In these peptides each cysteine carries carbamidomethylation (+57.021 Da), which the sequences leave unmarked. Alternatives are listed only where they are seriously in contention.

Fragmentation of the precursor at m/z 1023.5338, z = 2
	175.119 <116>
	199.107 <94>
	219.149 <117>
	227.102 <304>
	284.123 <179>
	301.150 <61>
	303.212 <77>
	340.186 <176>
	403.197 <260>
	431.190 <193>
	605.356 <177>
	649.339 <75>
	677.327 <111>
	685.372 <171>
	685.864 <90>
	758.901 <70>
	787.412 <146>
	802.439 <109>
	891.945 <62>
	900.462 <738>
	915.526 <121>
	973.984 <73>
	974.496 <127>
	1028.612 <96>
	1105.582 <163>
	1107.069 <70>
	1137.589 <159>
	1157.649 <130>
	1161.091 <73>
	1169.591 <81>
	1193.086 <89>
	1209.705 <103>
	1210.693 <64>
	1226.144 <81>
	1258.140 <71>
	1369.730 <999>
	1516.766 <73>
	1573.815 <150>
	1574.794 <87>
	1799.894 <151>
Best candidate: VFPEGFPDELIQELEKR
Reliability: 0.99
PTMs: none; Molecular formula: C94H144N22O29; Calculated monoisotopic mass: 2045.0470 Da; Matched intensity: 67%; Bonds covered: 11 of 16; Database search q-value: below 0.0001; From protein: Phosphopentomutase (deoB, A0ABN3ZCT4); Residues: 105-121; Protein's organism: Bacillus atrophaeus; Measured neutral mass: 2045.053 Da; Residues the ladder does not order: P3-E4, P7-D8, Q12-E15
Identified fragments:
1369.730 → y11+
900.462 → y15++
227.102 → int PE
431.190 → int FPEG
284.123 → int PEG
685.372 → y11++
1799.894 → y15+
1573.815 → y13+
787.412 → y13++
1157.649 → y9+
915.526 → y7+
219.149 → a2+
175.119 → y1+
677.327 → b6+
802.439 → y6+
1028.612 → y8+
199.107 → int PE-CO
303.212 → y2+
973.984 → y16++
758.901 → y12++
891.945 → y15-NH3++

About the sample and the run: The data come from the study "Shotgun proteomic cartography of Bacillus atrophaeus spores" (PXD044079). Sample origin: Bacillus atrophaeus ATCC 9372. Proteins were subjected to digestion with trypsin. Spectra were acquired on Q Exactive HF.